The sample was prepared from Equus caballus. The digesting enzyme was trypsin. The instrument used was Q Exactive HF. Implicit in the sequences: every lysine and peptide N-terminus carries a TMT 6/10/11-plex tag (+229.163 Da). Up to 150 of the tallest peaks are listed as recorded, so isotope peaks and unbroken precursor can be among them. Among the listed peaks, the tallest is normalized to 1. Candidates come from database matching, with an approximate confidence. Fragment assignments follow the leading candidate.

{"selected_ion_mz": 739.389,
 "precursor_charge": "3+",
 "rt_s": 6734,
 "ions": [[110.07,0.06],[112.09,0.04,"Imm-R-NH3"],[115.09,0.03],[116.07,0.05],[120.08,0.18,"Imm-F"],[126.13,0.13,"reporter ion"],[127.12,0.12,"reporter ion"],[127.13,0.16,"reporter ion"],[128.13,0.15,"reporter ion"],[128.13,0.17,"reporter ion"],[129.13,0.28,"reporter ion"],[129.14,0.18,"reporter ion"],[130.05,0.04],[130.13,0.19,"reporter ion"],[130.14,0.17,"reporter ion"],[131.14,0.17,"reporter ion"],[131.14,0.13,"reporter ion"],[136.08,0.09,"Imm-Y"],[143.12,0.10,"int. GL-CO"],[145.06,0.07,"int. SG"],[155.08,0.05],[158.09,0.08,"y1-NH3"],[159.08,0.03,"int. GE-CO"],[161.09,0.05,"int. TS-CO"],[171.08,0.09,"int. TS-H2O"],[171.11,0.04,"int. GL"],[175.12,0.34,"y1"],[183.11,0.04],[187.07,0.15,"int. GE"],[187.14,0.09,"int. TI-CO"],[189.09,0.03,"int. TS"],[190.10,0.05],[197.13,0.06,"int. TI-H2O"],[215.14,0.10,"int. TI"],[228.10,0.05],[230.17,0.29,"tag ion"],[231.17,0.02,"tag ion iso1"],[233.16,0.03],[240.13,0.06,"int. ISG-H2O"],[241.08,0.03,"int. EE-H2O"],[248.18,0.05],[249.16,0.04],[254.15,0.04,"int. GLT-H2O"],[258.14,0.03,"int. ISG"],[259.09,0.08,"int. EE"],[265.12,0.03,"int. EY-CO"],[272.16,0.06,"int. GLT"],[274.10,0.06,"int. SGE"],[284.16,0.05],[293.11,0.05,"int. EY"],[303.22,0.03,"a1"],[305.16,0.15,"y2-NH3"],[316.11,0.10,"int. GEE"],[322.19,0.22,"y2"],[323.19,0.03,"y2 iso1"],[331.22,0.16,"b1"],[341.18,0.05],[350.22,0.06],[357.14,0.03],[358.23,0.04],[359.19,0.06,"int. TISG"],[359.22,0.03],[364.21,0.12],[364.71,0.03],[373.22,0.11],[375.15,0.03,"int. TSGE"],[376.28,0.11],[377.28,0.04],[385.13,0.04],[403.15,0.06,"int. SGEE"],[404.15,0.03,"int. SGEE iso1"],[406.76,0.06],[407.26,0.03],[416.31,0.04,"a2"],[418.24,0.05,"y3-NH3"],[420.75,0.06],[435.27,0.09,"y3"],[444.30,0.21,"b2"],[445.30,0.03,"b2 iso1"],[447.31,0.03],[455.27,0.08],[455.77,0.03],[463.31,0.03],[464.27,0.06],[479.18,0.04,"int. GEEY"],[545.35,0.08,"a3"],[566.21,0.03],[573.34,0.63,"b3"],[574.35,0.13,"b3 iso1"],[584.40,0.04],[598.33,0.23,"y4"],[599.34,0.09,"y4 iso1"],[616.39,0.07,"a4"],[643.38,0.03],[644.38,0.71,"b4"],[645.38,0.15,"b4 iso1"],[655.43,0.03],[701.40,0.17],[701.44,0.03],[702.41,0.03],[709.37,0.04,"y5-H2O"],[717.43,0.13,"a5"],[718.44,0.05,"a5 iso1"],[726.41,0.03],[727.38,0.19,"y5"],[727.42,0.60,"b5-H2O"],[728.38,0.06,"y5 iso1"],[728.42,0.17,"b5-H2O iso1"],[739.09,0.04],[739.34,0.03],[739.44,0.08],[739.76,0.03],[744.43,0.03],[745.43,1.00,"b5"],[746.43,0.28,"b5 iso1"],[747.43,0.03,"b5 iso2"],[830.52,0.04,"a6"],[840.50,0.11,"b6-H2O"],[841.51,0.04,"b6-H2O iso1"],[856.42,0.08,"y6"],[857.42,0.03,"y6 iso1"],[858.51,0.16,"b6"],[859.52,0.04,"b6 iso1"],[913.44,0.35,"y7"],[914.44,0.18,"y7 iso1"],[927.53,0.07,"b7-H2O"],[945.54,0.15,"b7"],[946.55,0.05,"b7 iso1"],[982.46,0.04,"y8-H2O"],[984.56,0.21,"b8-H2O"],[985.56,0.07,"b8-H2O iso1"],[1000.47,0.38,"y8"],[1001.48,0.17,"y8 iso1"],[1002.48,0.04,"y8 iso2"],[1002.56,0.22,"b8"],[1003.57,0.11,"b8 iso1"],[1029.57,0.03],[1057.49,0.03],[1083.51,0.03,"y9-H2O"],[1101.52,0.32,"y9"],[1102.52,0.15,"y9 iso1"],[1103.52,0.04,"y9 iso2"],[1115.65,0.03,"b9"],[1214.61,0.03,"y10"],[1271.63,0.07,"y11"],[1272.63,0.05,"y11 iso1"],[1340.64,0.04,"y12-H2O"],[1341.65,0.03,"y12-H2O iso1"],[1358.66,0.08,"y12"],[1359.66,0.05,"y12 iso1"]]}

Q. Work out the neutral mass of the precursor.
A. The m/z less the proton mass (1.00728), all multiplied by 3, is 2215.145 Da.

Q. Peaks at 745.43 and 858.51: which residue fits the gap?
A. The step is 113.08; leucine or isoleucine (L/I) has residue mass 113.08 and matches it.

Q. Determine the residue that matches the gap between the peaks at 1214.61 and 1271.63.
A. gap=57.02; residue=glycine (G); residue mass=57.02

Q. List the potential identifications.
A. TLEATISGLTSGEEYIFR [99%]